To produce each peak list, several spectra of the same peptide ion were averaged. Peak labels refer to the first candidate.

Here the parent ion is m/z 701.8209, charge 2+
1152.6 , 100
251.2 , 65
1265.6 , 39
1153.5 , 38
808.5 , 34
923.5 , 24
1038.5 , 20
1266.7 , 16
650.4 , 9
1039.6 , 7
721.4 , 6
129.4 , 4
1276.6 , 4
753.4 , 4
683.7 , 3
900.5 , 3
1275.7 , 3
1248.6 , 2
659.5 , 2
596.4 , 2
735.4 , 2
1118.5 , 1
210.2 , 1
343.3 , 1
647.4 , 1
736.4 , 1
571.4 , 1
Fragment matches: 251.2 -> b2, 650.4 -> y5, 721.4 -> y6, 735.4 -> b7-H2O, 753.4 -> b7, 808.5 -> y7, 900.5 -> b8, 923.5 -> y8, 1038.5 -> y9, 1039.6 -> y9+i, 1152.6 -> y10, 1153.5 -> y10+i, 1248.6 -> y11-NH3, 1265.6 -> y11, 1266.7 -> y11+i
Rank 1: HLNDDSAFQEAR
P(correct): 0.99

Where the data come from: This one is from Zea mays. Fragment ions were generated by HCD. Low-resolution MS/MS; allow 0.5 m/z on fragment masses.